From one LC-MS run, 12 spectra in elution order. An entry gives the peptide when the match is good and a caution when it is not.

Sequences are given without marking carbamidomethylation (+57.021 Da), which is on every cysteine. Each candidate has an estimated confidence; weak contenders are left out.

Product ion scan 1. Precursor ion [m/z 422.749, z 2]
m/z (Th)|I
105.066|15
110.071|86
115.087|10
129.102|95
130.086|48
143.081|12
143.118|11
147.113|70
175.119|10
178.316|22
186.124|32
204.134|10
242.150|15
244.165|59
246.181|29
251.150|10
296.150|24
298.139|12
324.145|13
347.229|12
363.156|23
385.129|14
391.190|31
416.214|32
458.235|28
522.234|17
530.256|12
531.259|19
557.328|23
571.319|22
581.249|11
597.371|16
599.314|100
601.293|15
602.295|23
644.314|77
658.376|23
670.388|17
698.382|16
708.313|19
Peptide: GKTPEALK via the M+1 peak, probability 0.45; alternatively another sequence or form, probability 0.55
Measured neutral mass: 843.483 Da (M+1 peak)
What each peak is:
- y1-18, 129.102
- y1-17, 130.086
- y1, 147.113
- b2, 186.124
- y5, 557.328
- y6, 658.376

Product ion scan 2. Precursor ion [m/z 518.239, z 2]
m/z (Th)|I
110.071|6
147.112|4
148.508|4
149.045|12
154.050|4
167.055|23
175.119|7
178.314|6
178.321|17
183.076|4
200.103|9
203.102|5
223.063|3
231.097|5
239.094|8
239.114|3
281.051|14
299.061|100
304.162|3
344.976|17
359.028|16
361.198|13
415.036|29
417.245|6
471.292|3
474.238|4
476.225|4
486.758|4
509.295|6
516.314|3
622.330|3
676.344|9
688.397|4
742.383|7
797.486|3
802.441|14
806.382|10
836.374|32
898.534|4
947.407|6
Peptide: AQCCVLER, probability 0.99
Mods: only the fixed ones
Measured neutral mass: 1034.463 Da
What each peak is:
- y1, 175.119
- b2-17, 183.076
- b2, 200.103
- y2, 304.162
- y3, 417.245
- y4, 516.314
- y5, 676.344
- y6, 836.374
- y7-17, 947.407

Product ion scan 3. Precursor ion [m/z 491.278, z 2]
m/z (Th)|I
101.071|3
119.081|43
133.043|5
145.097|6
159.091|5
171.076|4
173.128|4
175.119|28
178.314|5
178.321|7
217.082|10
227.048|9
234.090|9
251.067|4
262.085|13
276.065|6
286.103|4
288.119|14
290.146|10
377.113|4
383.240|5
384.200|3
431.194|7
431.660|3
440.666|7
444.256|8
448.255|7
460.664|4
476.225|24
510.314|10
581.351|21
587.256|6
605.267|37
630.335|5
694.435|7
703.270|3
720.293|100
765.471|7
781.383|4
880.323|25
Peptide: TDAIAHVVR, probability 0.99
Mods: none
Measured neutral mass: 980.541 Da
What each peak is:
- y1, 175.119
- b2, 217.082
- b3, 288.119
- y7(2+), 383.240
- y4, 510.314
- y5, 581.351
- y6, 694.435
- y7, 765.471

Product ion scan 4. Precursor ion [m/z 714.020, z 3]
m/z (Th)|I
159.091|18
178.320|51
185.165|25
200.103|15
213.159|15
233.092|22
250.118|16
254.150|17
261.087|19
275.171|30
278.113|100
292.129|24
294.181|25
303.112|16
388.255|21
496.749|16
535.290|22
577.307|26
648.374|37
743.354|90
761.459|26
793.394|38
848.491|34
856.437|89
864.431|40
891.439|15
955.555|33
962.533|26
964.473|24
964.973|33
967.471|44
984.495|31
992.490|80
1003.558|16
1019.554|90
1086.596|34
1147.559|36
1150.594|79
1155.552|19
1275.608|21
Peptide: ASLQGHAQAQYQLGNMFFK via the M+1 peak, probability 0.90
Mods: none
Measured neutral mass: 2139.038 Da (M+1 peak)
What each peak is:
- b3-18, 254.150
- y2, 294.181
- GNM internal, 303.112
- b10(2+), 496.749
- y6, 743.354
- b8, 793.394
- y7, 856.437
- b9, 864.431
- y8-17, 967.471
- y8, 984.495
- b10, 992.490
- y9, 1147.559
- b11, 1155.552
- y10, 1275.608

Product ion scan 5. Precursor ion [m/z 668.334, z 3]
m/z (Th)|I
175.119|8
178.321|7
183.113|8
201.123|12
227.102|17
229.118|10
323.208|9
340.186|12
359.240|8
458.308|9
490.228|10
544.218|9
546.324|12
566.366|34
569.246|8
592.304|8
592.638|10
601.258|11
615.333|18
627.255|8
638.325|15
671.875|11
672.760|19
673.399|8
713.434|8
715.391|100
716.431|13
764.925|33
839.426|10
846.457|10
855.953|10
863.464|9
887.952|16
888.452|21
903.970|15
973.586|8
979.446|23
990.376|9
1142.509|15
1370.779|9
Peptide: LDPNGYHVMLM[Oxidation]GLTGQIK, probability 0.70; alternatively another sequence or form, probability 0.30
Measured neutral mass: 2001.980 Da
What each peak is:
- a2, 201.123
- b2, 229.118
- y5, 546.324
- y16(3+), 592.304
- y16(3+) iso1, 592.638
- y7, 716.431
- y15(2+), 839.426
- y16-64(2+), 855.953
- y8, 863.464
- y16(2+), 887.952
- y16(2+) iso1, 888.452

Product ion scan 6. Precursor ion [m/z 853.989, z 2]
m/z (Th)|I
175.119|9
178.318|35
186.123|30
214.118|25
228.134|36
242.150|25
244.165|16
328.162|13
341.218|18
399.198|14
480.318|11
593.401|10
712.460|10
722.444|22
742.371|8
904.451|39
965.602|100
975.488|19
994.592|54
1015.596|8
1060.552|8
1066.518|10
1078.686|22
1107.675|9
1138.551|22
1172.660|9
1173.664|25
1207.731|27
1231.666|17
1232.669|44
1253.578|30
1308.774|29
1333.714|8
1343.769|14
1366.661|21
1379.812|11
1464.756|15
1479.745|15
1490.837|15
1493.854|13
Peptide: SKFGLSAAQLLSVVER via the M+2 peak, probability 0.45; alternatively another sequence or form, probability 0.55
Measured neutral mass: 1705.963 Da (M+2 peak)
What each peak is:
- y1, 175.119
- y11, 1172.660
- y11 iso1, 1173.664

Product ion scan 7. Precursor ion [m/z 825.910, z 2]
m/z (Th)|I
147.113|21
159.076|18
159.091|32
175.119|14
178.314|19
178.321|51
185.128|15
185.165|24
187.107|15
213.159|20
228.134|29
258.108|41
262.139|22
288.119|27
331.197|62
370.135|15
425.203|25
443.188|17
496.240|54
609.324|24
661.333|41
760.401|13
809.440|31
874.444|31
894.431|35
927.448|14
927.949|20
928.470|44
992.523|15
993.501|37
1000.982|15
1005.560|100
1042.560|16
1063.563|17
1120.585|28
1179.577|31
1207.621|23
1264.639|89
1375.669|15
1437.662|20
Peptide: IVEEWVNAYLEER via the M+1 peak, probability 0.80; alternatively another sequence or form, probability 0.20
Measured neutral mass: 1649.805 Da (M+1 peak)
What each peak is:
- Imm-W, 159.091
- y1, 175.119
- a2, 185.165
- b2, 213.159
- y7, 894.431
- y8, 993.501
- y9, 1179.577
- y11, 1437.662

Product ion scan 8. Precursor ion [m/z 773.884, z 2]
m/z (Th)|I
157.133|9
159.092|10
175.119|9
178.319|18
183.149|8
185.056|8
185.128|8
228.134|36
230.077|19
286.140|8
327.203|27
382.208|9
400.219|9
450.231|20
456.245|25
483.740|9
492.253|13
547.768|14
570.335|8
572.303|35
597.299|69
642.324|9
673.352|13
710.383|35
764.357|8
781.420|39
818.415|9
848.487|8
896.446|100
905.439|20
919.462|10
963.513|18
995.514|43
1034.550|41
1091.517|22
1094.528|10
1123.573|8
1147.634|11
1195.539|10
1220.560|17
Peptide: [Carbamyl]-ALVEWMTTPEAQK, probability 0.85; alternatively another sequence or form, probability 0.15
Mods: carbamylation on the N-terminus
Measured neutral mass: 1545.753 Da
What each peak is:
- Imm-W, 159.092
- b2, 228.134
- b3, 327.203
- b4, 456.245
- y5, 572.303
- b5, 642.324
- y6, 673.352
- y8, 905.439
- y9, 1091.517
- y10, 1220.560

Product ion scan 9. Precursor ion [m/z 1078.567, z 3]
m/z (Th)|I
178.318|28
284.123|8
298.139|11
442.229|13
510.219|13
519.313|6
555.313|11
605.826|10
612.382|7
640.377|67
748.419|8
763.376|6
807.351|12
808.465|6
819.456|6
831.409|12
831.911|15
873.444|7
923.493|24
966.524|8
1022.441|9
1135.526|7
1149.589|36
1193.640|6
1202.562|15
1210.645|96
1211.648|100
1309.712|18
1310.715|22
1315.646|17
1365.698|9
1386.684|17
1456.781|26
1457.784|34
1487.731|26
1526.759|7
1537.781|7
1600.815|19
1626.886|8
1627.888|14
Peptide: KGGQVGIPADPEPAESAGIFVPFFATQALTSK via the M+3 peak, probability 0.90
Mods: none
Measured neutral mass: 3232.679 Da (M+3 peak)
What each peak is:
- PAD internal, 284.123
- EPA internal, 298.139
- PADPE internal, 510.219
- y5, 519.313
- y11(2+), 605.826
- a7, 612.382
- b7, 640.377
- y7, 748.419
- b9, 808.465
- y8, 819.456
- b18(2+), 831.409
- b18(2+) iso1, 831.911
- b10, 923.493
- y9, 966.524
- b12, 1149.589
- y11, 1210.645
- y11 iso1, 1211.648
- y12, 1309.712
- y12 iso1, 1310.715
- y13, 1456.781
- y13 iso1, 1457.784
- y15, 1626.886
- y15 iso1, 1627.888

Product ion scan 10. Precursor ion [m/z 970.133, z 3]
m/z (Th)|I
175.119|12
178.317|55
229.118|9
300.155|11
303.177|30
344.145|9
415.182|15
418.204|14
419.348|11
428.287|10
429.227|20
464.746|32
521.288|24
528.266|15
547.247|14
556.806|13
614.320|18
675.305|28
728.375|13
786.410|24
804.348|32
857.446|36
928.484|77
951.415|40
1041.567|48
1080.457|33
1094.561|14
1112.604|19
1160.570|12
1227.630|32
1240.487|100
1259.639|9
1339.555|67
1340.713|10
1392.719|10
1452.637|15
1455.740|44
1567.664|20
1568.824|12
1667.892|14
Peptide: RTAQDTIAALADLDIVCEFEQEDGAR via the M+1 peak, probability 0.95
Mods: only the fixed ones
Measured neutral mass: 2907.377 Da (M+1 peak)
What each peak is:
- y1, 175.119
- DL internal, 229.118
- LAD internal, 300.155
- y3, 303.177
- DLD internal, 344.145
- ADLD internal, 415.182
- y4, 418.204
- b8(2+), 429.227
- b9(2+), 464.746
- b10(2+), 521.288
- y5, 547.247
- b11(2+), 556.806
- b12(2+), 614.320
- y6, 675.305
- b14(2+), 728.375
- b7, 786.410
- y7, 804.348
- b8, 857.446
- b9, 928.484
- y8, 951.415
- b10, 1041.567
- y9, 1080.457
- b11, 1112.604
- b12, 1227.630
- y10, 1240.487
- y11, 1339.555
- b13, 1340.713
- y12, 1452.637
- b14, 1455.740
- y13, 1567.664
- b15, 1568.824
- b16, 1667.892

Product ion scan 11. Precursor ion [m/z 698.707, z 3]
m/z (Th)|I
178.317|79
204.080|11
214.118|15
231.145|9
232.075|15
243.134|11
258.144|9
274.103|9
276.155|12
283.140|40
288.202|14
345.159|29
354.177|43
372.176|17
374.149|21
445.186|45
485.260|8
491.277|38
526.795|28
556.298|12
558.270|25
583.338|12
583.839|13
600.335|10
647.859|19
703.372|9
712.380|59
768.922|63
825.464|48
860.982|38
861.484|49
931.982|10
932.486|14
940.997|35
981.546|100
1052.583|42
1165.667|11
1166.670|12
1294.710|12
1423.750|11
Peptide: [Carbamyl]-GICALLEELAPQRPAGVEK, probability 0.75; alternatively another sequence or form, probability 0.25
Measured neutral mass: 2093.099 Da
What each peak is:
- CA-28 internal, 204.080
- b2, 214.118
- CA internal, 232.075
- LE internal, 243.134
- y2-18, 258.144
- y2, 276.155
- ICA internal, 345.159
- LEE internal, 372.176
- b3, 374.149
- b4, 445.186
- LLEE internal, 485.260
- y9(2+), 491.277
- y10(2+), 526.795
- b5, 558.270
- y11(2+), 583.338
- y11(2+) iso1, 583.839
- y6, 600.335
- y12(2+), 647.859
- y13-18(2+), 703.372
- y13(2+), 712.380
- y14(2+), 768.922
- y15(2+), 825.464
- y16(2+), 860.982
- y16(2+) iso1, 861.484
- y17-17(2+), 932.486
- y17(2+), 940.997
- y9, 981.546
- y10, 1052.583
- y11, 1165.667
- y11 iso1, 1166.670
- y12, 1294.710
- y13, 1423.750

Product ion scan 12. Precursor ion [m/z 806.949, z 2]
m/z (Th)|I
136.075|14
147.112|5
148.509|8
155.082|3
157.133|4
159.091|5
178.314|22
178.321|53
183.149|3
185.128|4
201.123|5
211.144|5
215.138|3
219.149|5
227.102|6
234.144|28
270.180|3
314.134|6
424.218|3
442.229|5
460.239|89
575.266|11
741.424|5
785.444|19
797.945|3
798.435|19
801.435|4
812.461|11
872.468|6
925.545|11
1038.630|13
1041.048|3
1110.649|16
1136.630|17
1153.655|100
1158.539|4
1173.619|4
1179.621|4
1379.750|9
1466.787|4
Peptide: no peptide assigned
Measured neutral mass: 1611.883 Da

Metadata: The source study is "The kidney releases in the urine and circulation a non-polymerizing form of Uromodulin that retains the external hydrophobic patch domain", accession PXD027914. Enzymatic digestion was performed using trypsin. Tandem mass spectra were obtained by HCD.